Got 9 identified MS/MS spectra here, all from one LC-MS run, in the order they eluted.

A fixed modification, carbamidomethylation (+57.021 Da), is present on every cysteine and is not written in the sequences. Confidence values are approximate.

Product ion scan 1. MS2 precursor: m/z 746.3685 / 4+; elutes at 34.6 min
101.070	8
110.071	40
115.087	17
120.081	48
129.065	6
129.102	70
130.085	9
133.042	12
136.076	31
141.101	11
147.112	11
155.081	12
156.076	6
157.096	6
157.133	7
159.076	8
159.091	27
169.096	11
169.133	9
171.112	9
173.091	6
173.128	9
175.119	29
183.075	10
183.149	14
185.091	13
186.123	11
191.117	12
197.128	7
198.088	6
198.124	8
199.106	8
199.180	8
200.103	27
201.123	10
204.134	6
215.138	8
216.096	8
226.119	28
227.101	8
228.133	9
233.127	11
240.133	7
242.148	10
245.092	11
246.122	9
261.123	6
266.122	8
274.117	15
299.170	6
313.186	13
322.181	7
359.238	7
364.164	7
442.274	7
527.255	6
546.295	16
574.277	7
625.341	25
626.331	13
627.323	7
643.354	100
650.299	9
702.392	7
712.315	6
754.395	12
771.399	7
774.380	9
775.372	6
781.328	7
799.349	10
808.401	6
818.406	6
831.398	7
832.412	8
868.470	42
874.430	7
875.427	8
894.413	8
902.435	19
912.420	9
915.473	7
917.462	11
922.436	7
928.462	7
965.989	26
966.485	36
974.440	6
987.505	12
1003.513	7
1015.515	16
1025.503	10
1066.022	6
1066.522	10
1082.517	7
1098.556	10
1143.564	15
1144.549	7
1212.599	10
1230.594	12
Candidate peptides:
  ISHQDMSLLGKSSDVSSLNDPQPSGNLR | 0.90
PTMs: none | Calculated monoisotopic mass: 2981.4513 Da | Neutral mass: 2981.445 Da
Ion assignments: 643.35 [y6] | 868.47 [y8] | 110.07 [H immonium] | 175.12 [y1] | 625.34 [y6-18] | 546.30 [y5] | 626.33 [y6-17] | 754.40 [y7-17] | 799.35 [b7] | 1025.50 [b9] | 201.12 [b2] | 912.42 [b8] | 173.13 [a2] | 101.07 [Q immonium] | 894.41 [b8-18] | 771.40 [y7] | 1082.52 [b10] | 322.18 [y6^2] | 781.33 [b7-18] | 712.32 [b6]

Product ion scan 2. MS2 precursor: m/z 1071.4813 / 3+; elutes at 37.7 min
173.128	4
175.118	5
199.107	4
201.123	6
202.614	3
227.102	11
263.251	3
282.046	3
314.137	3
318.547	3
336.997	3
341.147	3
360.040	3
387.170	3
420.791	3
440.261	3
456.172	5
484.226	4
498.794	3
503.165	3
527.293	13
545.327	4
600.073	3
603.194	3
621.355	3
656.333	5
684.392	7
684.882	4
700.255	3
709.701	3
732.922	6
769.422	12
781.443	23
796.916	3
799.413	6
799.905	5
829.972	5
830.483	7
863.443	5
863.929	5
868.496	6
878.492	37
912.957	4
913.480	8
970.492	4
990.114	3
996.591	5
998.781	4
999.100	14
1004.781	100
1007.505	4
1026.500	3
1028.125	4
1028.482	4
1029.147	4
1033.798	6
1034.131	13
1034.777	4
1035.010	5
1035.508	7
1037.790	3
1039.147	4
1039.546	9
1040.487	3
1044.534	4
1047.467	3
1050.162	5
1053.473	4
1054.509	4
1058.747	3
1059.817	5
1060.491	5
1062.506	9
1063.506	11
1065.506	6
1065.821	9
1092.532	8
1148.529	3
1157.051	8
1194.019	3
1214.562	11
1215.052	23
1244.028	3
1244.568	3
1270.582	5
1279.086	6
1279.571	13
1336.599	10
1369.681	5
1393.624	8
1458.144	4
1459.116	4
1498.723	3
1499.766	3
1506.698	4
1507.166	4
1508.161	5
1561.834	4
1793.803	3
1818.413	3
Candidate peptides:
  LSPENDEDEDEDVQVEEDEKVLESPAPR | 0.99
PTMs: none | Calculated monoisotopic mass: 3211.4164 Da | Neutral mass: 3211.422 Da
Ion assignments: 1004.78 [y26^3] | 527.29 [y5] | 1034.13 [y27^3 iso1] | 769.42 [y7] | 1214.56 [y21^2] | 1336.60 [y23^2] | 1065.82 [precursor-17^3] | 1157.05 [y20^2] | 1092.53 [y19^2] | 1393.62 [y24^2] | 1035.51 [y18^2 iso1] | 1033.80 [y27^3] | 799.41 [y14^2] | 1279.09 [y22^2] | 868.50 [y8] | 201.12 [b2] | 456.17 [internal-PEND] | 1035.01 [y18^2] | 996.59 [y9] | 656.33 [y6] | 175.12 [y1] | 1270.58 [y22-17^2] | 1369.68 [y12] | 863.44 [y15^2] | 970.49 [y17^2] | 1458.14 [y25^2] | 173.13 [a2] | 1026.50 [y18-17^2] | 440.26 [y4] | 341.15 [internal-PEN] | 1148.53 [y20-17^2] | 1498.72 [y13] | 498.79 [y9^2] | 503.17 [internal-EEDE] | 314.14 [internal-SPE]

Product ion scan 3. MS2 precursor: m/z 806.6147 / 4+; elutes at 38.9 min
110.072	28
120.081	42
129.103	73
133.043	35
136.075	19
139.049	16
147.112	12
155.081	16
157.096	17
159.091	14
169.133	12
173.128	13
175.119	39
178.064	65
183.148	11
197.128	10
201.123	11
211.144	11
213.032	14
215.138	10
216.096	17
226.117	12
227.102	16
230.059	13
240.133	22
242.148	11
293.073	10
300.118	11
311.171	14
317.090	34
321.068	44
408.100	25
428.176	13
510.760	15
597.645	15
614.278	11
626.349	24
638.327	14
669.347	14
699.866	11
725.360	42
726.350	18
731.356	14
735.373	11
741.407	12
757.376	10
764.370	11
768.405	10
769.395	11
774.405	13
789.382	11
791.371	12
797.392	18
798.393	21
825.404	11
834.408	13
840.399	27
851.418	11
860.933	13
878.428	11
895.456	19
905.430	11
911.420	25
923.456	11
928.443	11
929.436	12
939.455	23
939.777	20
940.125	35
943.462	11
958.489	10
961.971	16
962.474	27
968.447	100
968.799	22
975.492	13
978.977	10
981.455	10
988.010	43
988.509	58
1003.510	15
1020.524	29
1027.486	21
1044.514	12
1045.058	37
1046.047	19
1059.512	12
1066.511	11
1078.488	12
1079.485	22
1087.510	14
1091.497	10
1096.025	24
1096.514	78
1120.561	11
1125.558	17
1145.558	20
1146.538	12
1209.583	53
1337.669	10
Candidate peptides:
  CCSPSDQVVHMGWVNEKLQGADSSQTFR | 0.99
PTMs: only the fixed ones | Calculated monoisotopic mass: 3222.4281 Da | Neutral mass: 3222.430 Da
Ion assignments: 968.45 [y9] | 1096.51 [y10] | 1209.58 [y11] | 321.07 [b2] | 725.36 [y6] | 120.08 [F immonium] | 175.12 [y1] | 133.04 [a1] | 110.07 [H immonium] | 840.40 [y7] | 962.47 [y17^2 iso1] | 911.42 [y8] | 408.10 [b3] | 1096.03 [y19^2] | 939.46 [y25^3] | 1079.49 [y10-17] | 1027.49 [y18^2] | 1145.56 [y20^2] | 961.97 [y17^2] | 638.33 [y5] | 669.35 [y12^2] | 1087.51 [y19-17^2] | 159.09 [W immonium] | 428.18 [internal-PSDQ] | 1078.49 [y10-18] | 300.12 [internal-PSD] | 1337.67 [y12] | 293.07 [a2]

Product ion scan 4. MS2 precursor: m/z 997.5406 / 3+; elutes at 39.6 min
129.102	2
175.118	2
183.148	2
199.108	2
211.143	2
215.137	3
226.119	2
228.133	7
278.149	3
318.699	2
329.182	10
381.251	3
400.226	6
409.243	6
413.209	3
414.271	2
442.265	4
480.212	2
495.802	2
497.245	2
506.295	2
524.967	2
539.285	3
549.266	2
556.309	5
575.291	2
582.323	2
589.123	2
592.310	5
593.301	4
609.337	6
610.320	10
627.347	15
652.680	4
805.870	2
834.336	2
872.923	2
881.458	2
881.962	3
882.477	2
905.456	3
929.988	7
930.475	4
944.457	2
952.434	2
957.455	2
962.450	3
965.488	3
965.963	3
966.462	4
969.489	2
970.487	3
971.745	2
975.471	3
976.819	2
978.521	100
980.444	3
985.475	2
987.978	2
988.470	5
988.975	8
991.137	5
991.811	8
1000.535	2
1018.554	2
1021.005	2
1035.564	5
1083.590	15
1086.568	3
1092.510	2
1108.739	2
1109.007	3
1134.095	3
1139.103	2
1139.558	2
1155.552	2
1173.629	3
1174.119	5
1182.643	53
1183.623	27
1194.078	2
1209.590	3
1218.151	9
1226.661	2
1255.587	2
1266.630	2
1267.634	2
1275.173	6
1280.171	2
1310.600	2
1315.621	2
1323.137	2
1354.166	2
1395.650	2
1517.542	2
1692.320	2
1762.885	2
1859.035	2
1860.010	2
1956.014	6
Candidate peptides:
  TLNLNAPTPIPPPITSHAGQEEALKPQR | 0.90
PTMs: none | Calculated monoisotopic mass: 2989.5985 Da | Neutral mass: 2989.600 Da
Ion assignments: 978.52 [y18^2] | 1182.64 [y22^2] | 627.35 [b6] | 1083.59 [y20^2] | 329.18 [b3] | 610.32 [b6-17] | 1218.15 [y23^2] | 929.99 [y17^2] | 228.13 [internal-LN] | 1956.01 [y18] | 409.24 [internal-PTPI] | 609.34 [b6-18] | 400.23 [y3] | 1275.17 [y24^2] | 1174.12 [y22-17^2] | 556.31 [b5] | 1035.56 [b10] | 442.27 [b4] | 1173.63 [y22-18^2] | 1134.10 [y21^2] | 881.96 [y16^2 iso1] | 215.14 [b2] | 905.46 [b9-17] | 539.29 [b5-17] | 211.14 [internal-PI] | 1018.55 [b10-17] | 199.11 [internal-PT] | 175.12 [y1] | 183.15 [internal-PI-28] | 226.12 [internal-PQ] | 414.27 [a4] | 881.46 [y16^2] | 506.30 [internal-PTPIP] | 1226.66 [y11]

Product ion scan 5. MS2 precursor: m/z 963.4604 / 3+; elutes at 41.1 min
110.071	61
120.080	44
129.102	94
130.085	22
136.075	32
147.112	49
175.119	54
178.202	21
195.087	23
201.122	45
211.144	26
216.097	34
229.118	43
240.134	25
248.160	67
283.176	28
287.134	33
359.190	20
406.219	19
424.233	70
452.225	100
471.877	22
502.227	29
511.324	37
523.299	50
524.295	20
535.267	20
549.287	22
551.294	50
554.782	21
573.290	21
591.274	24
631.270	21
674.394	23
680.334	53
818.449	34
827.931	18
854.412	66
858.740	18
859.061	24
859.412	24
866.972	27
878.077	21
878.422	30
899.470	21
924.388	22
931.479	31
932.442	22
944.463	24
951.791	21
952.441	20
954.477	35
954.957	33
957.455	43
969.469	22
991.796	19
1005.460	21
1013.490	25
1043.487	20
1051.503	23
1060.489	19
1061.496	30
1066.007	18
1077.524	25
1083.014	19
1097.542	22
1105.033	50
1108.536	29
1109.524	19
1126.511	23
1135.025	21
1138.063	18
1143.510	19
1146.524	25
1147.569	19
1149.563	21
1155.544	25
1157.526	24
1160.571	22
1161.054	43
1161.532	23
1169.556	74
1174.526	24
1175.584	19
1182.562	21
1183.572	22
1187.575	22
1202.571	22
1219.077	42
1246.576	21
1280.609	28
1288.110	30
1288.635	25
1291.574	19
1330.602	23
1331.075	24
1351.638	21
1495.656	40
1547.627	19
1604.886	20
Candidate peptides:
  GSLGHVESGLEDVLGNTDRGSLCSAETK | 0.90
PTMs: only the fixed ones | Calculated monoisotopic mass: 2887.3618 Da | Neutral mass: 2887.359 Da
Ion assignments: 452.23 [b5] | 129.10 [y1-18] | 1169.56 [y22^2] | 424.23 [a5] | 248.16 [y2] | 854.41 [y16^2] | 110.07 [H immonium] | 680.33 [b7] | 523.30 [a6] | 551.29 [b6] | 1105.03 [y21^2] | 147.11 [y1] | 957.46 [precursor-18^3] | 1219.08 [y23^2] | 1495.66 [y14] | 1061.50 [y20^2] | 1108.54 [y10] | 1280.61 [b13] | 240.13 [b3-18] | 591.27 [b12^2] | 130.09 [y1-17] | 1097.54 [b22^2] | 554.78 [y10^2] | 535.27 [y5] | 359.19 [y3-18] | 952.44 [y9]

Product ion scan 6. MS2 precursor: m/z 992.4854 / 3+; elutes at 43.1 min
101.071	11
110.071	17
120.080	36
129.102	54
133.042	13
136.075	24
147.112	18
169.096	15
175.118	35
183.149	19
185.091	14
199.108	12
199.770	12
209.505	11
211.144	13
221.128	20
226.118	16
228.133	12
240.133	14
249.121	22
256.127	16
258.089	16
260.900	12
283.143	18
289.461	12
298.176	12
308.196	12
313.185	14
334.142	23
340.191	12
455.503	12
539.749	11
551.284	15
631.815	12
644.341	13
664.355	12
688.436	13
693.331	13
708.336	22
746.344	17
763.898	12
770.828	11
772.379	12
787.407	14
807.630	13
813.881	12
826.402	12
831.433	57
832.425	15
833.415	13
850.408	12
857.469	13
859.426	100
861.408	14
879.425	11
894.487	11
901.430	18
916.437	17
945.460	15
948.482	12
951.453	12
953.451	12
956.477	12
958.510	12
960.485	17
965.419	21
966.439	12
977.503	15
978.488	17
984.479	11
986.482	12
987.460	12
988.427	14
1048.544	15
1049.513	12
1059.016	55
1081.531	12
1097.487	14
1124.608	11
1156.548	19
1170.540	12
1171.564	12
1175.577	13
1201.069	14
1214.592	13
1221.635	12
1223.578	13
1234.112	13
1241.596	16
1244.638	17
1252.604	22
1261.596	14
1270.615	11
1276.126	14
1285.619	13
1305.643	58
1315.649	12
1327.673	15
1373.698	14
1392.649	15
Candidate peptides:
  RCCVLGLPPTSPASSSPCASSDVTSIIR | 0.90
PTMs: only the fixed ones | Calculated monoisotopic mass: 2974.4311 Da | Neutral mass: 2974.434 Da
Ion assignments: 859.43 [b7] | 1305.64 [y12] | 831.43 [a7] | 1059.02 [y21^2] | 175.12 [y1] | 960.49 [y9-17] | 746.34 [b6] | 1241.60 [b11] | 256.13 [internal-SPA] | 1392.65 [b13-17] | 1048.54 [y10] | 551.28 [internal-PPTSPA] | 688.44 [y6] | 133.04 [C(cam) immonium] | 1223.58 [b11-18] | 953.45 [y19-17^2] | 308.20 [internal-LPP] | 986.48 [precursor-18^3] | 956.48 [b8]

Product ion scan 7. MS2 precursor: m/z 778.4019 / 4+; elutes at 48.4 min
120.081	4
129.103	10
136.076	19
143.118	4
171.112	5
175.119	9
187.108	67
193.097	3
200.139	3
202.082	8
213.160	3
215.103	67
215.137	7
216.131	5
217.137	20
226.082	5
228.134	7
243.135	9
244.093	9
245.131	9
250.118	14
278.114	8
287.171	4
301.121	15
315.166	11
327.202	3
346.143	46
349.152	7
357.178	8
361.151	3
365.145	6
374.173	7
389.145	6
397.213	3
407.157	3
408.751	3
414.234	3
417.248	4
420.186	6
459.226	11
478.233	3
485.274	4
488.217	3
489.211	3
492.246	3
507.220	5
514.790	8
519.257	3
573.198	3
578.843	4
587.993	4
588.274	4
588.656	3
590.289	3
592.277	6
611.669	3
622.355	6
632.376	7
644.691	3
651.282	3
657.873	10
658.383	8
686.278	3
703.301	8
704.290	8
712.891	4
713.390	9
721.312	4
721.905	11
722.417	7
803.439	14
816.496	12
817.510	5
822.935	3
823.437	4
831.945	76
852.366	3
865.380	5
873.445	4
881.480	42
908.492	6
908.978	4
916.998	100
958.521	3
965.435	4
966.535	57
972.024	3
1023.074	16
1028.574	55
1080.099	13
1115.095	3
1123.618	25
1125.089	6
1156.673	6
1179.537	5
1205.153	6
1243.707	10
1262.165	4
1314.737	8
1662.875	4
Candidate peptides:
  DVMLENYSNLVAVGYQASKPDALSKLER | 0.99
PTMs: none | Calculated monoisotopic mass: 3109.5754 Da | Neutral mass: 3109.578 Da
Ion assignments: 917.00 [y17^2] | 831.95 [y15^2] | 187.11 [a2] | 215.10 [b2] | 966.54 [y18^2] | 1028.57 [y9] | 346.14 [b3] | 881.48 [y16^2] | 1123.62 [y21^2] | 217.14 [internal-ML-28] | 136.08 [Y immonium] | 1023.07 [y19^2] | 250.12 [internal-NY-28] | 803.44 [y14^2] | 1080.10 [y20^2] | 816.50 [y7] | 721.91 [y13^2] | 459.23 [b4] | 315.17 [internal-SNL] | 1243.71 [y11] | 657.87 [y12^2] | 244.09 [internal-EN] | 243.14 [internal-LE] | 245.13 [internal-ML] | 713.39 [y13-17^2] | 175.12 [y1] | 202.08 [internal-SN] | 1314.74 [y12] | 357.18 [internal-LEN] | 514.79 [y9^2] | 278.11 [internal-NY] | 374.17 [internal-MLE] | 228.13 [internal-NL] | 632.38 [y5] | 349.15 [internal-GYQ] | 1205.15 [y22^2] | 622.36 [y11^2] | 365.15 [internal-NYS] | 389.15 [internal-ENY-18] | 908.49 [y17-17^2] | 420.19 [internal-GYQA] | 1156.67 [y10] | 226.08 [internal-EN-18] | 1179.54 [b10] | 171.11 [internal-VA] | 865.38 [b7] | 587.99 [y16^3] | 588.27 [b5] | 578.84 [y10^2] | 143.12 [internal-VA-28] | 823.44 [y15-17^2] | 417.25 [y3] | 287.17 [internal-ASK] | 1662.88 [y15] | 1262.17 [y23^2] | 712.89 [y13-18^2] | 478.23 [internal-YSNL] | 1115.10 [y21-17^2] | 407.16 [internal-ENY] | 488.22 [internal-MLEN] | 414.23 [internal-SNLV] | 327.20 [internal-NLV] | 611.67 [y17^3] | 644.69 [y18^3] | 822.94 [y15-18^2] | 200.14 [internal-NL-28] | 213.16 [internal-LV] | 408.75 [y7^2]

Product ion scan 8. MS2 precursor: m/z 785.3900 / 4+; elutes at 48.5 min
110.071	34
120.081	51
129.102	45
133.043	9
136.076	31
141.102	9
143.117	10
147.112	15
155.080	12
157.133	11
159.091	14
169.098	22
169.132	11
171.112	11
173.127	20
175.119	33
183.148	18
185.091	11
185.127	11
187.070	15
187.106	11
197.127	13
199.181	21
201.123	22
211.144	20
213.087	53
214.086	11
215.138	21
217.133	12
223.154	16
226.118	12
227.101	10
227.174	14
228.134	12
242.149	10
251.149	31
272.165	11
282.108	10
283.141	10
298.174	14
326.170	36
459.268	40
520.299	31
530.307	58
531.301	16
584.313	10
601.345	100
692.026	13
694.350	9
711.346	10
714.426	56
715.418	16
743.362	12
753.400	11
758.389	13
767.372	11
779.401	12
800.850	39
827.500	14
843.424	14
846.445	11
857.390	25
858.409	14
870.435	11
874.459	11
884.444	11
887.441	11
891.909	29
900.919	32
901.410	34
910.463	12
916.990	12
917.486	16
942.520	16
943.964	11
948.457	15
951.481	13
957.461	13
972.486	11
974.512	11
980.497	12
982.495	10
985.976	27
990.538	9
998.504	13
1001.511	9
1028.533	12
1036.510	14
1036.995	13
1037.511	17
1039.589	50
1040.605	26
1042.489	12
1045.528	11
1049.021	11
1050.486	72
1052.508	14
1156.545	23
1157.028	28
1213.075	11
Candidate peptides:
  HLCMECLGTRLNDISLGEPDLLAAGVQR | 0.99
PTMs: only the fixed ones | Calculated monoisotopic mass: 3137.5420 Da | Neutral mass: 3137.531 Da
Ion assignments: 601.35 [y6] | 1050.49 [b18^2] | 530.31 [y5] | 714.43 [y7] | 213.09 [internal-PD] | 1039.59 [y10] | 459.27 [y4] | 800.85 [b13^2] | 326.17 [internal-PDL] | 110.07 [H immonium] | 175.12 [y1] | 900.92 [b15^2] | 251.15 [b2] | 520.30 [y10^2] | 891.91 [b15-18^2] | 985.98 [b17^2] | 857.39 [b14^2] | 1156.55 [b20^2] | 201.12 [internal-IS] | 199.18 [internal-LL-28] | 173.13 [internal-IS-28] | 942.52 [y9] | 223.15 [a2] | 187.07 [internal-GE] | 948.46 [b16-18^2] | 227.17 [internal-LL] | 827.50 [y8] | 957.46 [b16^2] | 228.13 [internal-LN] | 171.11 [internal-LG] | 870.44 [b23^3] | 185.13 [internal-LA] | 157.13 [internal-LA-28] | 1213.08 [b21^2] | 185.09 [internal-PD-28] | 227.10 [internal-EP] | 143.12 [internal-LG-28] | 584.31 [y6-17] | 133.04 [C(cam) immonium]

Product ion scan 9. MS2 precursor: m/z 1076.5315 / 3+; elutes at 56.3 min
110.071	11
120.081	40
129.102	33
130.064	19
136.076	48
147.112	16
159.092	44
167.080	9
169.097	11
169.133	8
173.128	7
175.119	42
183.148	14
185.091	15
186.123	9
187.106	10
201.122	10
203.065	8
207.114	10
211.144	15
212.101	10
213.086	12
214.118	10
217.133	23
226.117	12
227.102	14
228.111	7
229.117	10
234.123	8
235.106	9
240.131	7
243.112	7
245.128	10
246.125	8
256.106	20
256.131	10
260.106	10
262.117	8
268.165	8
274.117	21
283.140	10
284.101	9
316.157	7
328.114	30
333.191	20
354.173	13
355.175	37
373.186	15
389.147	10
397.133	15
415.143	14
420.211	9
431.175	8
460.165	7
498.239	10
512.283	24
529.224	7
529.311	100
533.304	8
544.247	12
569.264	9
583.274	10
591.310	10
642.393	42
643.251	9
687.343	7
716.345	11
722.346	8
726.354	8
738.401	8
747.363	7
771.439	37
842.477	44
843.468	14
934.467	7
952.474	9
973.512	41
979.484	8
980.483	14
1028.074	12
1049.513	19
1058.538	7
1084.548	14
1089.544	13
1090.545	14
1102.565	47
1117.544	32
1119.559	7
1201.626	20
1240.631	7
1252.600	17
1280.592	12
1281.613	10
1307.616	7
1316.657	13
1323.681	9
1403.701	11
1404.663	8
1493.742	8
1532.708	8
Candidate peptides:
  WSVVNFLGKEYLMQESDVEMAEIPASVR | 0.99
PTMs: none | Calculated monoisotopic mass: 3226.5679 Da | Neutral mass: 3226.573 Da
Ion assignments: 529.31 [y5] | 136.08 [Y immonium] | 1102.57 [y10] | 159.09 [W immonium] | 842.48 [y8] | 642.39 [y6] | 175.12 [y1] | 973.51 [y9] | 120.08 [F immonium] | 355.18 [b3-18] | 771.44 [y7] | 512.28 [y5-17] | 274.12 [b2] | 256.11 [b2-18] | 1201.63 [y11] | 373.19 [b3] | 211.14 [internal-IP] | 183.15 [internal-IP-28] | 1084.55 [y10-18] | 1316.66 [y12] | 1403.70 [y13] | 169.10 [internal-PA] | 716.35 [b6-17] | 201.12 [internal-VE-28] | 389.15 [internal-MQE] | 256.13 [internal-PAS] | 260.11 [internal-MQ] | 229.12 [internal-VE] | 214.12 [internal-VN] | 186.12 [internal-GK] | 1323.68 [b11] | 569.26 [b5-17] | 952.47 [y25^3] | 234.12 [internal-NF-28] | 203.07 [internal-SD] | 1532.71 [y14] | 431.18 [internal-ESDV] | 262.12 [internal-NF] | 246.13 [a2] | 460.17 [internal-QESD]

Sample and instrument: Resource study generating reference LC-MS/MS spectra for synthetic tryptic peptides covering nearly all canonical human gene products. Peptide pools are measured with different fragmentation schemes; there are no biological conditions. Recorded for this sample: run type: standard. The fragments were produced by HCD. The peptides are synthetic standards.